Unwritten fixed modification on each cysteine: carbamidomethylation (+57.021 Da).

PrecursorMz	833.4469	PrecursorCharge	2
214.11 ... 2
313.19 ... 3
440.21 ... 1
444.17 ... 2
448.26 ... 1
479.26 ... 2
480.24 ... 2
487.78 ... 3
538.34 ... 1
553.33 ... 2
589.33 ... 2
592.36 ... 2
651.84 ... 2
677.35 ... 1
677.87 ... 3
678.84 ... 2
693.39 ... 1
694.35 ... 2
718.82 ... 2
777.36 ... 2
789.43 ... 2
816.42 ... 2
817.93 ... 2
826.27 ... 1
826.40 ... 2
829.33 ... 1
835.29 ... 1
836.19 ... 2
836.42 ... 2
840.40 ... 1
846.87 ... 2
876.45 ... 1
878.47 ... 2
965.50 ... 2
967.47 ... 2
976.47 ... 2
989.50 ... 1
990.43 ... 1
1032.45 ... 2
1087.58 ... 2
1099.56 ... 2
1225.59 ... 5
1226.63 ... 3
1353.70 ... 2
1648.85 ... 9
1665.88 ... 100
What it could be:
#1 NVVKPYSPTISDAFK, 0.75
#2 something else, 0.25
Annotated peaks:
y4: 480.24
y8: 878.47
y9: 965.50
y11: 1225.59
y12: 1353.70
y12^2+: 677.35
b3: 313.19
b5: 538.34
parent: 1665.88

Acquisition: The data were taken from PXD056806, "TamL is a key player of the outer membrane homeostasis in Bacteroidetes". Species sampled: Flavobacterium johnsoniae. Recorded for this sample: medium: CYE medium. The enzyme used for digestion was trypsin. Instrument = timsTOF Pro.